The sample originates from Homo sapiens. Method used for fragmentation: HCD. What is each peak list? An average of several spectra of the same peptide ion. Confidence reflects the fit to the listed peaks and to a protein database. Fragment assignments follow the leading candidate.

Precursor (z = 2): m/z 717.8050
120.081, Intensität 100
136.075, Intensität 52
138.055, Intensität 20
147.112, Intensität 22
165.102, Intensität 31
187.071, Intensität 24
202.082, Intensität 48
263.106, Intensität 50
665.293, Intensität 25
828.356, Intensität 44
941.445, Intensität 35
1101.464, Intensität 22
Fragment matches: 147.112 y(1) +K; 665.293 y(5); 828.356 y(6) +Y; 941.445 y(7) +L; 1101.464 y(8) +C(cam); 187.071 b(2) +GE; 120.081 imm. F; 136.075 imm. Y
Possible sequences:
* GEFC(cam)LYC(cam)DKDK (99%)
Molecular formula: C61H91N15O21S2
Cleavages seen: 6 of 10
Order not shown by the fragments: G1-E2, C7-D10